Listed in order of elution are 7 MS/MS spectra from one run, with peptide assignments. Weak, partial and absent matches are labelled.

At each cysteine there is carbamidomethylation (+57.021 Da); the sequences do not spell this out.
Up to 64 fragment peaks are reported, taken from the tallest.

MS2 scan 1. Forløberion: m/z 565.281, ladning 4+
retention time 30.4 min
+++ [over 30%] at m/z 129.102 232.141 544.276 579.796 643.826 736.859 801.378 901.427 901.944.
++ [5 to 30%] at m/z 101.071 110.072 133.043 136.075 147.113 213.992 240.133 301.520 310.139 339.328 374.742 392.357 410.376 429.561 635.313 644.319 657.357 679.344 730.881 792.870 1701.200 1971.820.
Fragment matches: nothing assigned
Rank 1: no reliable match

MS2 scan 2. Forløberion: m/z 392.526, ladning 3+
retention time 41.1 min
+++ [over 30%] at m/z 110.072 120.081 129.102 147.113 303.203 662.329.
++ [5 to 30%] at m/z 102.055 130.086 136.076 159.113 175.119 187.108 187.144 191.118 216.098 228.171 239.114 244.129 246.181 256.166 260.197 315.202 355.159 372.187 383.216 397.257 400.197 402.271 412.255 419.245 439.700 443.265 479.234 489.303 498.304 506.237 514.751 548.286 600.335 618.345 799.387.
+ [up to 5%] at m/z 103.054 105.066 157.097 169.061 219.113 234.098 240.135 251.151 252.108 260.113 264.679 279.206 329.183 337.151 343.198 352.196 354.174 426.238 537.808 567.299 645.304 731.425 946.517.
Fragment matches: nothing assigned
Rank 1: unidentified
Several fragments fit a peptide of similar m/z: VKSQLESVGVK/3 at m/z 391.90, with y1 (147.113), b2 (228.171), y2 (246.181), y3 (303.203), b3 (315.202), y4 (402.271), b4 (443.265), y5 (489.303), y6 (618.345), y7 (731.425), y9 (946.517)

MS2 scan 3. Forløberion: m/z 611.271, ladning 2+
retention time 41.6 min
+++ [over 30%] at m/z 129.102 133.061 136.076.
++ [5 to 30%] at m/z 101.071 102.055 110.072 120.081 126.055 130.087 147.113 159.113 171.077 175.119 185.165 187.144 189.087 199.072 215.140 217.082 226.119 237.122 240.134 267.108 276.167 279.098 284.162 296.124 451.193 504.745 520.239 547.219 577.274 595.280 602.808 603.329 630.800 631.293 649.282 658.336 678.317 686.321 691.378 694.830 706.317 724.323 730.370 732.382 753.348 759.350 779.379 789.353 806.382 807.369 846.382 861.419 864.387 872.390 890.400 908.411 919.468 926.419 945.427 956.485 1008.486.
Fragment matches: nothing assigned
Rank 1: no peptide assigned

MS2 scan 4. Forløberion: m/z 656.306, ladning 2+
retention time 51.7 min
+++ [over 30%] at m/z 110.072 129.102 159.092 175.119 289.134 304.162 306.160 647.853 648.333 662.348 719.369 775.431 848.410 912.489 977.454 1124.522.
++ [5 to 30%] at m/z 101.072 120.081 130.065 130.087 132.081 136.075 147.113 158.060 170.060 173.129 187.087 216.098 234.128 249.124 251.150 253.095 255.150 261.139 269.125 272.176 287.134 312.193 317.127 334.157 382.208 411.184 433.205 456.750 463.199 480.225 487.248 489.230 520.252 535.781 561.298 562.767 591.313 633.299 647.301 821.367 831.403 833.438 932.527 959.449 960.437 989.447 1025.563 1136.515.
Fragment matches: y8 (977.454), Imm-W (159.092), a2 (306.160), y5 (648.333), y7 (848.410), y6 (719.369), y1 (175.119), y9 (1124.522), y2 (304.162), y9^2 (562.767), y2-NH3 (287.134), b2 (334.157), y8-H2O (959.449), Imm-F (120.081), y8^2 (489.230), y8-H2O^2 (480.225), y3 (433.205), b3 (463.199), b8-H2O (989.447), y4 (561.298)
Rank 1: WFEEASKEER isolated at M+1 (prob. 0.90)
Formula: C58H83N15O20
Theoretical neutral mass: 1309.5939 Da

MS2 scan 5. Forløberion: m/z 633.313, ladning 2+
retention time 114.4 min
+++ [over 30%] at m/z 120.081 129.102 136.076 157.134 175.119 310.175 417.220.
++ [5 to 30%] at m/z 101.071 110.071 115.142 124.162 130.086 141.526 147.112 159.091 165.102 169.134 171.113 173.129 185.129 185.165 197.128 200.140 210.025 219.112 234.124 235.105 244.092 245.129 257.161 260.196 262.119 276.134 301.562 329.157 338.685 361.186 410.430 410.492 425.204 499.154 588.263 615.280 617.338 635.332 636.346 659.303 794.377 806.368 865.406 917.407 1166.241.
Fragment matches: Imm-F (120.081), a2 (157.134), Imm-Y (136.076), y1-H2O (129.102), y2 (310.175), y1 (147.112), y6 (806.368), b2 (185.129), y7-NH3 (917.407), y4 (588.263), y1-NH3 (130.086), y5 (659.303), y3 (425.204), Imm-Q (101.071)
Rank 1: ALFQFAYDYK (prob. 0.98)
Formula: C63H84N12O16
Theoretical neutral mass: 1264.6128 Da

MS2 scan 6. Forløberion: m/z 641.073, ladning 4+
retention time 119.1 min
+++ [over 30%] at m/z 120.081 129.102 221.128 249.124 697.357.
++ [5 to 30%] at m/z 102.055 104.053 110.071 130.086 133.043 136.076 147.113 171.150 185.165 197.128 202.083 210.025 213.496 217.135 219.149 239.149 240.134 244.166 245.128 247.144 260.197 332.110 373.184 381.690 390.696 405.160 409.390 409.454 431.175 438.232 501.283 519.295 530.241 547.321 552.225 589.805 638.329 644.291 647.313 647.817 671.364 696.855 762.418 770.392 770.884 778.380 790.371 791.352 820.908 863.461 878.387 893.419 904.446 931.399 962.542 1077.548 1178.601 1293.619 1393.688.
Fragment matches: nothing assigned
Rank 1: no confident match

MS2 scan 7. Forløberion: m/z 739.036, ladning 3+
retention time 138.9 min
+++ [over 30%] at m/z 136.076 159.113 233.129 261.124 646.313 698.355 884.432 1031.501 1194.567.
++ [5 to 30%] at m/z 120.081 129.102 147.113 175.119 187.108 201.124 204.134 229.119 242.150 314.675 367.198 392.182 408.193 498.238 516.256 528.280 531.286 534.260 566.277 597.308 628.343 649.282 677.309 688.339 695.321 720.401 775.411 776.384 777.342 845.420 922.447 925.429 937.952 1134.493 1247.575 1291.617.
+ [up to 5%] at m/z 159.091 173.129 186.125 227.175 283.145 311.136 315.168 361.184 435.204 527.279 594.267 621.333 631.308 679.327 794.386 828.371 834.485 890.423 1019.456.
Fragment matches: b3 (242.150), y1 (175.119), b15-NH3^2 (775.411), y9 (1134.493), y6 (777.342), y16^2 (937.952), y10 (1247.575), y5 (649.282), y11^2 (688.339), y7 (890.423), b6 (527.279), y8 (1019.456), y11-H2O^2 (679.327)
Rank 1: AGLVGELAEKLDEIQDETER (prob. 0.90)
Formula: C93H155N25O37
Theoretical neutral mass: 2214.1016 Da
Probable co-eluting peptide: DLYANTVLSGGTTM[Oxidation]FPGIADR/3 at m/z 739.03, with b2 (229.119), y3 (361.184), b3 (392.182), y5 (531.286), y6 (628.343), y8 (922.447)

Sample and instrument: Sample source (organism): Dreissena rostriformis bugensis. The peptides come from proteins digested with trypsin. The instrument used was Q Exactive HF-X.